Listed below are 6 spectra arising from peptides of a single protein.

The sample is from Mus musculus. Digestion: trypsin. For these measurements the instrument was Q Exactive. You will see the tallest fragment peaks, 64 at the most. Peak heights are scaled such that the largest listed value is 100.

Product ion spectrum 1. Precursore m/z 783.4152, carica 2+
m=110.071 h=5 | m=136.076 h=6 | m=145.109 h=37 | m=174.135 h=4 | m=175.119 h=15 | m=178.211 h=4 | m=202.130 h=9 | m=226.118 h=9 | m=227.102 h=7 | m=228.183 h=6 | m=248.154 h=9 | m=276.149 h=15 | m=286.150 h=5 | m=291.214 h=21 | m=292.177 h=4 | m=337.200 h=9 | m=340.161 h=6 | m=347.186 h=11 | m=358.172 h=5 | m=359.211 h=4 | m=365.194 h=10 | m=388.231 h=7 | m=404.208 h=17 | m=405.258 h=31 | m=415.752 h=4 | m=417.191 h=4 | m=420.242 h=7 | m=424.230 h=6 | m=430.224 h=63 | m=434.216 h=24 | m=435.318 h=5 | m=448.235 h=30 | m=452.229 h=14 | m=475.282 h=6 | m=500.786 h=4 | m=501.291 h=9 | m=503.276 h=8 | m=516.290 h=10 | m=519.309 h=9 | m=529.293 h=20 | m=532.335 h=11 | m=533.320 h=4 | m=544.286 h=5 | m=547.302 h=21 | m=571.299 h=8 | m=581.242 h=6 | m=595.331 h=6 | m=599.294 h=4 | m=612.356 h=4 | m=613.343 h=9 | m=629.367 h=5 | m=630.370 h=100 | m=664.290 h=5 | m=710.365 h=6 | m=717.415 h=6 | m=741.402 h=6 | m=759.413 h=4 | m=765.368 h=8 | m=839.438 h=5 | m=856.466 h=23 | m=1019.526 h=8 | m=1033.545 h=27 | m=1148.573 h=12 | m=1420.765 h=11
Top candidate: (+144.10)-MATVYPEPQNK(+144.10)
How sure: 99%
Not ruled out: none
Annotated peaks:
m=110.071 h=5 <unknown> | m=136.076 h=6 <Y immonium> | m=145.109 h=37 <whole tag> | m=174.135 h=4 <unknown> | m=175.119 h=15 <unknown> | m=178.211 h=4 <unknown> | m=202.130 h=9 <unknown> | m=226.118 h=9 <int(PQ)> | m=227.102 h=7 <int(PE)> | m=228.183 h=6 <unknown> | m=248.154 h=9 <a1> | m=276.149 h=15 <b1> | m=286.150 h=5 <unknown> | m=291.214 h=21 <y1> | m=292.177 h=4 <unknown> | m=337.200 h=9 <unknown> | m=340.161 h=6 <int(PQN)> | m=347.186 h=11 <b2> | m=358.172 h=5 <unknown> | m=359.211 h=4 <unknown> | m=365.194 h=10 <unknown> | m=388.231 h=7 <y2-NH3> | m=404.208 h=17 <unknown> | m=405.258 h=31 <y2> | m=415.752 h=4 <unknown> | m=417.191 h=4 <unknown> | m=420.242 h=7 <a3> | m=424.230 h=6 <unknown> | m=430.224 h=63 <b3-H2O> | m=434.216 h=24 <unknown> | m=435.318 h=5 <unknown> | m=448.235 h=30 <b3> | m=452.229 h=14 <unknown> | m=475.282 h=6 <unknown> | m=500.786 h=4 <unknown> | m=501.291 h=9 <unknown> | m=503.276 h=8 <unknown> | m=516.290 h=10 <y3-NH3> | m=519.309 h=9 <a4> | m=529.293 h=20 <b4-H2O> | m=532.335 h=11 <unknown> | m=533.320 h=4 <y3> | m=544.286 h=5 <unknown> | m=547.302 h=21 <b4> | m=571.299 h=8 <unknown> | m=581.242 h=6 <unknown> | m=595.331 h=6 <unknown> | m=599.294 h=4 <unknown> | m=612.356 h=4 <y4-H2O> | m=613.343 h=9 <y4-NH3> | m=629.367 h=5 <unknown> | m=630.370 h=100 <y4> | m=664.290 h=5 <unknown> | m=710.365 h=6 <b5> | m=717.415 h=6 <unknown> | m=741.402 h=6 <y5-H2O> | m=759.413 h=4 <y5> | m=765.368 h=8 <unknown> | m=839.438 h=5 <y6-NH3> | m=856.466 h=23 <y6> | m=1019.526 h=8 <y7> | m=1033.545 h=27 <unknown> | m=1148.573 h=12 <unknown> | m=1420.765 h=11 <unknown>

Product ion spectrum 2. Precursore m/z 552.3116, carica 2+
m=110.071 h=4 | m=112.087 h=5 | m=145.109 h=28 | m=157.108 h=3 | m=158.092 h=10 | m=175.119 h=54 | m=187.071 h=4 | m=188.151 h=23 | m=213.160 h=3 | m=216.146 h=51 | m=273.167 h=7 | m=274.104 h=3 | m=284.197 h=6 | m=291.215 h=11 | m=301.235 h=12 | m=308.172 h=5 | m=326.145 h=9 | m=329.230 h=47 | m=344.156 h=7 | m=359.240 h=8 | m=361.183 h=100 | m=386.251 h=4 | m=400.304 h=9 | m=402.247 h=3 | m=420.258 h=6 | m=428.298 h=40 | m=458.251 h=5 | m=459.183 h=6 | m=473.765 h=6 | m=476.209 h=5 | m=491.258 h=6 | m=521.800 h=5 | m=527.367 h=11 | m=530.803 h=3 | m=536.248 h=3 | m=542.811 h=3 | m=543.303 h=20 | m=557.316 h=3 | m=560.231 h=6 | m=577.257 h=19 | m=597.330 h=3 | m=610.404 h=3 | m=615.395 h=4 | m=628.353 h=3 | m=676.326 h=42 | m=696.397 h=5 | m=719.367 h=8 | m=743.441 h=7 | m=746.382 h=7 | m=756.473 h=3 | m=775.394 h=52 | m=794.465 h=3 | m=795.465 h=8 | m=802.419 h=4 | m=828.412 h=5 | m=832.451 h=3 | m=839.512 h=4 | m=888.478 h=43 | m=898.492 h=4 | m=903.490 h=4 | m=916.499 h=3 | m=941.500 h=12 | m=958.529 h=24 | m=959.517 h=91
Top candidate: (+144.10)-AIVVTDGER
How sure: 99%
Not ruled out: none
Annotated peaks:
m=110.071 h=4 <unknown> | m=112.087 h=5 <R-NH3 immonium> | m=145.109 h=28 <whole tag> | m=157.108 h=3 <y1-H2O> | m=158.092 h=10 <y1-NH3> | m=175.119 h=54 <y1> | m=187.071 h=4 <int(GE)> | m=188.151 h=23 <a1> | m=213.160 h=3 <int(IV)> | m=216.146 h=51 <b1> | m=273.167 h=7 <unknown> | m=274.104 h=3 <int(TDG)> | m=284.197 h=6 <unknown> | m=291.215 h=11 <unknown> | m=301.235 h=12 <a2> | m=308.172 h=5 <unknown> | m=326.145 h=9 <unknown> | m=329.230 h=47 <b2> | m=344.156 h=7 <y3-NH3> | m=359.240 h=8 <unknown> | m=361.183 h=100 <y3> | m=386.251 h=4 <unknown> | m=400.304 h=9 <a3> | m=402.247 h=3 <unknown> | m=420.258 h=6 <unknown> | m=428.298 h=40 <b3> | m=458.251 h=5 <unknown> | m=459.183 h=6 <y4-NH3> | m=473.765 h=6 <unknown> | m=476.209 h=5 <y4> | m=491.258 h=6 <unknown> | m=521.800 h=5 <unknown> | m=527.367 h=11 <b4> | m=530.803 h=3 <unknown> | m=536.248 h=3 <unknown> | m=542.811 h=3 <unknown> | m=543.303 h=20 <parent-H2O^2> | m=557.316 h=3 <unknown> | m=560.231 h=6 <y5-NH3> | m=577.257 h=19 <y5> | m=597.330 h=3 <unknown> | m=610.404 h=3 <b5-H2O> | m=615.395 h=4 <unknown> | m=628.353 h=3 <unknown> | m=676.326 h=42 <y6> | m=696.397 h=5 <unknown> | m=719.367 h=8 <unknown> | m=743.441 h=7 <b6> | m=746.382 h=7 <unknown> | m=756.473 h=3 <unknown> | m=775.394 h=52 <y7> | m=794.465 h=3 <unknown> | m=795.465 h=8 <unknown> | m=802.419 h=4 <unknown> | m=828.412 h=5 <unknown> | m=832.451 h=3 <unknown> | m=839.512 h=4 <unknown> | m=888.478 h=43 <y8> | m=898.492 h=4 <unknown> | m=903.490 h=4 <unknown> | m=916.499 h=3 <unknown> | m=941.500 h=12 <unknown> | m=958.529 h=24 <unknown> | m=959.517 h=91 <unknown>

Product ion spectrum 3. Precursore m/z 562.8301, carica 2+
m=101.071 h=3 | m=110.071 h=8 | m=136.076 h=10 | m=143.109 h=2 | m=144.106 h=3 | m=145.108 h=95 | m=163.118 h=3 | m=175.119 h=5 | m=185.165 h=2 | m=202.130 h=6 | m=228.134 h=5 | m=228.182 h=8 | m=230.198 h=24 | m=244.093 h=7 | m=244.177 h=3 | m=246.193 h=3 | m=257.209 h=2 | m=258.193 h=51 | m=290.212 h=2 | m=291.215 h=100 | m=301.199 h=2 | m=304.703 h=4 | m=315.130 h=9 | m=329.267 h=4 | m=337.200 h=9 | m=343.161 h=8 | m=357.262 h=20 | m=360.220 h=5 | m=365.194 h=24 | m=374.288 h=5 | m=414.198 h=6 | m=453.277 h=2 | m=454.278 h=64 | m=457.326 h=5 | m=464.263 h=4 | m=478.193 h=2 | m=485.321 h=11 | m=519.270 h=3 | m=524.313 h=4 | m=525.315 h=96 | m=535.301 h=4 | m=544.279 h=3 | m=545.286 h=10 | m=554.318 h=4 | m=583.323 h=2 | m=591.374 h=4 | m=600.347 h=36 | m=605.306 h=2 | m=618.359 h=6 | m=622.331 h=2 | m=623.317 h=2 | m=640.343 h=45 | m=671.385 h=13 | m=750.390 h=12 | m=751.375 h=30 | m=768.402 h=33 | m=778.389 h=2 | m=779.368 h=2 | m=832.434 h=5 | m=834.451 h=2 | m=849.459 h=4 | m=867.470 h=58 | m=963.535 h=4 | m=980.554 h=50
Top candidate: (+144.10)-IVQDAYK(+144.10)
How sure: 99%
Not ruled out: none
Annotated peaks:
m=101.071 h=3 <Q immonium> | m=110.071 h=8 <unknown> | m=136.076 h=10 <Y immonium> | m=143.109 h=2 <unknown> | m=144.106 h=3 <unknown> | m=145.108 h=95 <whole tag> | m=163.118 h=3 <unknown> | m=175.119 h=5 <unknown> | m=185.165 h=2 <unknown> | m=202.130 h=6 <unknown> | m=228.134 h=5 <int(VQ)> | m=228.182 h=8 <unknown> | m=230.198 h=24 <a1> | m=244.093 h=7 <int(QD)> | m=244.177 h=3 <unknown> | m=246.193 h=3 <unknown> | m=257.209 h=2 <unknown> | m=258.193 h=51 <b1> | m=290.212 h=2 <unknown> | m=291.215 h=100 <y1> | m=301.199 h=2 <unknown> | m=304.703 h=4 <unknown> | m=315.130 h=9 <int(QDA)> | m=329.267 h=4 <a2> | m=337.200 h=9 <unknown> | m=343.161 h=8 <int(VQD)> | m=357.262 h=20 <b2> | m=360.220 h=5 <unknown> | m=365.194 h=24 <unknown> | m=374.288 h=5 <unknown> | m=414.198 h=6 <int(VQDA)> | m=453.277 h=2 <unknown> | m=454.278 h=64 <y2> | m=457.326 h=5 <a3> | m=464.263 h=4 <unknown> | m=478.193 h=2 <int(QDAY)> | m=485.321 h=11 <b3> | m=519.270 h=3 <unknown> | m=524.313 h=4 <unknown> | m=525.315 h=96 <y3> | m=535.301 h=4 <unknown> | m=544.279 h=3 <unknown> | m=545.286 h=10 <unknown> | m=554.318 h=4 <parent-NH3^2> | m=583.323 h=2 <b4-NH3> | m=591.374 h=4 <unknown> | m=600.347 h=36 <b4> | m=605.306 h=2 <unknown> | m=618.359 h=6 <unknown> | m=622.331 h=2 <y4-H2O> | m=623.317 h=2 <y4-NH3> | m=640.343 h=45 <y4> | m=671.385 h=13 <b5> | m=750.390 h=12 <y5-H2O> | m=751.375 h=30 <y5-NH3> | m=768.402 h=33 <y5> | m=778.389 h=2 <unknown> | m=779.368 h=2 <unknown> | m=832.434 h=5 <unknown> | m=834.451 h=2 <b6> | m=849.459 h=4 <y6-H2O> | m=867.470 h=58 <y6> | m=963.535 h=4 <unknown> | m=980.554 h=50 <unknown>

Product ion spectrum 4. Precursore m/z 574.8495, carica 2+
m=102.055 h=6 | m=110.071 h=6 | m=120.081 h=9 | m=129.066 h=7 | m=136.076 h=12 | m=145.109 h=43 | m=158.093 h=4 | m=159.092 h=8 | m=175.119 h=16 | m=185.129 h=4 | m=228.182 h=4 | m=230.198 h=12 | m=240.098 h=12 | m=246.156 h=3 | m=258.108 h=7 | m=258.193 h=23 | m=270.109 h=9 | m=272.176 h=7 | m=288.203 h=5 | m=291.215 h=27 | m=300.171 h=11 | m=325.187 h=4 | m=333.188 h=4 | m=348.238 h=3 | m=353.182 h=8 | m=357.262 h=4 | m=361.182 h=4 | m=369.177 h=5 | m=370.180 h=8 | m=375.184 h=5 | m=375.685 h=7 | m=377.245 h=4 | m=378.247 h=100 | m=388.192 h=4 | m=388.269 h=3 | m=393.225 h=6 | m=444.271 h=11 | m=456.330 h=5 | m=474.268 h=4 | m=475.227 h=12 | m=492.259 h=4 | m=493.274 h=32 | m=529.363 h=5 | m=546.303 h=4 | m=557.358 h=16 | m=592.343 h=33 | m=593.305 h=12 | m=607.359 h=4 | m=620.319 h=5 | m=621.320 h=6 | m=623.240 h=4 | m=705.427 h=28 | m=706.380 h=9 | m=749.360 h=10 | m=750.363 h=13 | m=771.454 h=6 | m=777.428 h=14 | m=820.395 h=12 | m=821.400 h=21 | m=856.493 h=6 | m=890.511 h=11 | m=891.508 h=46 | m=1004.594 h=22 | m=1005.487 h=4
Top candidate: (+144.10)-IWLVDSK(+144.10)
How sure: 99%
Not ruled out: none
Annotated peaks:
m=102.055 h=6 <unknown> | m=110.071 h=6 <unknown> | m=120.081 h=9 <unknown> | m=129.066 h=7 <unknown> | m=136.076 h=12 <unknown> | m=145.109 h=43 <whole tag> | m=158.093 h=4 <unknown> | m=159.092 h=8 <W immonium> | m=175.119 h=16 <unknown> | m=185.129 h=4 <unknown> | m=228.182 h=4 <unknown> | m=230.198 h=12 <a1> | m=240.098 h=12 <unknown> | m=246.156 h=3 <unknown> | m=258.108 h=7 <unknown> | m=258.193 h=23 <b1> | m=270.109 h=9 <unknown> | m=272.176 h=7 <int(WL-CO)> | m=288.203 h=5 <unknown> | m=291.215 h=27 <y1> | m=300.171 h=11 <int(WL)> | m=325.187 h=4 <unknown> | m=333.188 h=4 <unknown> | m=348.238 h=3 <unknown> | m=353.182 h=8 <unknown> | m=357.262 h=4 <unknown> | m=361.182 h=4 <unknown> | m=369.177 h=5 <unknown> | m=370.180 h=8 <unknown> | m=375.184 h=5 <unknown> | m=375.685 h=7 <unknown> | m=377.245 h=4 <unknown> | m=378.247 h=100 <y2> | m=388.192 h=4 <unknown> | m=388.269 h=3 <unknown> | m=393.225 h=6 <unknown> | m=444.271 h=11 <b2> | m=456.330 h=5 <unknown> | m=474.268 h=4 <unknown> | m=475.227 h=12 <unknown> | m=492.259 h=4 <unknown> | m=493.274 h=32 <y3> | m=529.363 h=5 <a3> | m=546.303 h=4 <unknown> | m=557.358 h=16 <b3> | m=592.343 h=33 <y4> | m=593.305 h=12 <unknown> | m=607.359 h=4 <unknown> | m=620.319 h=5 <unknown> | m=621.320 h=6 <unknown> | m=623.240 h=4 <unknown> | m=705.427 h=28 <y5> | m=706.380 h=9 <unknown> | m=749.360 h=10 <unknown> | m=750.363 h=13 <unknown> | m=771.454 h=6 <b5> | m=777.428 h=14 <unknown> | m=820.395 h=12 <unknown> | m=821.400 h=21 <unknown> | m=856.493 h=6 <unknown> | m=890.511 h=11 <unknown> | m=891.508 h=46 <y6> | m=1004.594 h=22 <unknown> | m=1005.487 h=4 <unknown>

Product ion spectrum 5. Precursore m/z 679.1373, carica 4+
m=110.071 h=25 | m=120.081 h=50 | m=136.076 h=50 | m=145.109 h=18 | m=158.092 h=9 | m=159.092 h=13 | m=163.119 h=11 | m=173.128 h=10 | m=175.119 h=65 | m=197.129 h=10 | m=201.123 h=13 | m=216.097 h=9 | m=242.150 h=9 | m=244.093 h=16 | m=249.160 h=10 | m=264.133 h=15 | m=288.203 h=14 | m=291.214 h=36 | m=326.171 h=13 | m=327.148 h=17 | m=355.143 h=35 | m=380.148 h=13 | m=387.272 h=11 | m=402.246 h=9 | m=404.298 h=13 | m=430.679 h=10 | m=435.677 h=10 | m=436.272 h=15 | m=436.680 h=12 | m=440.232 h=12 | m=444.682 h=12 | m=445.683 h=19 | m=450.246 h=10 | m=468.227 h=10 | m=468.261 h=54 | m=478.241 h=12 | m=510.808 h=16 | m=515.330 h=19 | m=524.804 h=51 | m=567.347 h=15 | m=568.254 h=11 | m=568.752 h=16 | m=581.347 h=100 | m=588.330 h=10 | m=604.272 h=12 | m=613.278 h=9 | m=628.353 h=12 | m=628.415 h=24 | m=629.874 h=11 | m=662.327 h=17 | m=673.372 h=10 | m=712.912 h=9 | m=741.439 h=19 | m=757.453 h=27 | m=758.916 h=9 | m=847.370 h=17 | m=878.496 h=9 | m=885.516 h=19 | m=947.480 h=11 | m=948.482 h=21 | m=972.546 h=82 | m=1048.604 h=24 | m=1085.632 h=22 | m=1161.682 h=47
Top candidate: (+144.10)-QQLNIHGLLPPC(+57.02)IISQELQVLR
How sure: 99%
Not ruled out: none
Annotated peaks:
m=110.071 h=25 <H immonium> | m=120.081 h=50 <unknown> | m=136.076 h=50 <unknown> | m=145.109 h=18 <whole tag> | m=158.092 h=9 <y1-NH3> | m=159.092 h=13 <unknown> | m=163.119 h=11 <unknown> | m=173.128 h=10 <int(IS-CO)> | m=175.119 h=65 <y1> | m=197.129 h=10 <unknown> | m=201.123 h=13 <int(IS)> | m=216.097 h=9 <int(SQ)> | m=242.150 h=9 <int(QL)> | m=244.093 h=16 <unknown> | m=249.160 h=10 <unknown> | m=264.133 h=15 <unknown> | m=288.203 h=14 <y2> | m=291.214 h=36 <unknown> | m=326.171 h=13 <unknown> | m=327.148 h=17 <unknown> | m=355.143 h=35 <int(PPC(+57.02))> | m=380.148 h=13 <unknown> | m=387.272 h=11 <y3> | m=402.246 h=9 <unknown> | m=404.298 h=13 <unknown> | m=430.679 h=10 <unknown> | m=435.677 h=10 <unknown> | m=436.272 h=15 <unknown> | m=436.680 h=12 <unknown> | m=440.232 h=12 <unknown> | m=444.682 h=12 <unknown> | m=445.683 h=19 <unknown> | m=450.246 h=10 <unknown> | m=468.227 h=10 <int(LPPC(+57.02))> | m=468.261 h=54 <b7^2> | m=478.241 h=12 <unknown> | m=510.808 h=16 <unknown> | m=515.330 h=19 <y4> | m=524.804 h=51 <b8^2> | m=567.347 h=15 <unknown> | m=568.254 h=11 <unknown> | m=568.752 h=16 <unknown> | m=581.347 h=100 <b9^2> | m=588.330 h=10 <unknown> | m=604.272 h=12 <unknown> | m=613.278 h=9 <unknown> | m=628.353 h=12 <b4> | m=628.415 h=24 <y5> | m=629.874 h=11 <b10^2> | m=662.327 h=17 <unknown> | m=673.372 h=10 <unknown> | m=712.912 h=9 <unknown> | m=741.439 h=19 <b5> | m=757.453 h=27 <y6> | m=758.916 h=9 <unknown> | m=847.370 h=17 <unknown> | m=878.496 h=9 <b6> | m=885.516 h=19 <y7> | m=947.480 h=11 <unknown> | m=948.482 h=21 <unknown> | m=972.546 h=82 <y8> | m=1048.604 h=24 <b8> | m=1085.632 h=22 <y9> | m=1161.682 h=47 <b9>

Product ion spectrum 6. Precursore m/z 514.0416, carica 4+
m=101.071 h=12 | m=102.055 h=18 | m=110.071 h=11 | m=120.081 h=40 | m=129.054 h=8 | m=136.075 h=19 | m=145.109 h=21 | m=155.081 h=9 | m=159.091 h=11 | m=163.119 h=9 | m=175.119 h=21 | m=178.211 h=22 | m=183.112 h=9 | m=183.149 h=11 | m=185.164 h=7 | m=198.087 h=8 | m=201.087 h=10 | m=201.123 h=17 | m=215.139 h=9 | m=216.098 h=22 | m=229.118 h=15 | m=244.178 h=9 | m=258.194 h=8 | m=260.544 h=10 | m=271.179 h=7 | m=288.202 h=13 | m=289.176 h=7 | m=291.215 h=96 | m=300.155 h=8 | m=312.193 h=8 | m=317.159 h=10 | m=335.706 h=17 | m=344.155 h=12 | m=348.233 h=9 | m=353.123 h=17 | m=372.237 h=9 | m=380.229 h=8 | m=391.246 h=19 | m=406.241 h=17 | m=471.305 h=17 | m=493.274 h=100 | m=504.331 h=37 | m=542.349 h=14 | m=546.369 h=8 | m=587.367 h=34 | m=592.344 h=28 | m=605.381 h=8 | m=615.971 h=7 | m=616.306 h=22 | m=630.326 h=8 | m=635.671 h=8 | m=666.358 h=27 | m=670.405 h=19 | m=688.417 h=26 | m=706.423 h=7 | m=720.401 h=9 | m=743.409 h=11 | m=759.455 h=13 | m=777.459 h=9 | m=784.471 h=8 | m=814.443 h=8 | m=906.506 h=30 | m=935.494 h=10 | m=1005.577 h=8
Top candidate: (+144.10)-VFLTTAEVISQQVSDK(+144.10)
How sure: 99%
Not ruled out: none
Annotated peaks:
m=101.071 h=12 <Q immonium> | m=102.055 h=18 <E immonium> | m=110.071 h=11 <unknown> | m=120.081 h=40 <F immonium> | m=129.054 h=8 <unknown> | m=136.075 h=19 <unknown> | m=145.109 h=21 <whole tag> | m=155.081 h=9 <unknown> | m=159.091 h=11 <unknown> | m=163.119 h=9 <unknown> | m=175.119 h=21 <unknown> | m=178.211 h=22 <unknown> | m=183.112 h=9 <int(IS-H2O)> | m=183.149 h=11 <unknown> | m=185.164 h=7 <unknown> | m=198.087 h=8 <int(SQ-H2O)> | m=201.087 h=10 <int(AE)> | m=201.123 h=17 <int(IS)> | m=215.139 h=9 <int(LT)> | m=216.098 h=22 <int(SQ)> | m=229.118 h=15 <int(EV)> | m=244.178 h=9 <b1> | m=258.194 h=8 <unknown> | m=260.544 h=10 <unknown> | m=271.179 h=7 <unknown> | m=288.202 h=13 <unknown> | m=289.176 h=7 <unknown> | m=291.215 h=96 <y1> | m=300.155 h=8 <int(AEV)> | m=312.193 h=8 <unknown> | m=317.159 h=10 <unknown> | m=335.706 h=17 <unknown> | m=344.155 h=12 <int(SQQ)> | m=348.233 h=9 <unknown> | m=353.123 h=17 <unknown> | m=372.237 h=9 <unknown> | m=380.229 h=8 <unknown> | m=391.246 h=19 <b2> | m=406.241 h=17 <y2> | m=471.305 h=17 <unknown> | m=493.274 h=100 <y3> | m=504.331 h=37 <b3> | m=542.349 h=14 <unknown> | m=546.369 h=8 <unknown> | m=587.367 h=34 <b4-H2O> | m=592.344 h=28 <y4> | m=605.381 h=8 <b4> | m=615.971 h=7 <unknown> | m=616.306 h=22 <unknown> | m=630.326 h=8 <unknown> | m=635.671 h=8 <unknown> | m=666.358 h=27 <unknown> | m=670.405 h=19 <unknown> | m=688.417 h=26 <b5-H2O> | m=706.423 h=7 <b5> | m=720.401 h=9 <y5> | m=743.409 h=11 <unknown> | m=759.455 h=13 <b6-H2O> | m=777.459 h=9 <b6> | m=784.471 h=8 <unknown> | m=814.443 h=8 <unknown> | m=906.506 h=30 <b7> | m=935.494 h=10 <y7> | m=1005.577 h=8 <b8>

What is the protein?
NADP-dependent malic enzyme (Me1, P06801).

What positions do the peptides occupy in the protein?
QQLNIHGLLPPCIISQELQVLR (36-57), AIVVTDGER (147-155), IWLVDSK (331-337), VFLTTAEVISQQVSDK (477-492), IVQDAYK (517-523), MATVYPEPQNK (526-536).

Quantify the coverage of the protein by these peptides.
They cover 72 of 572 residues (13%).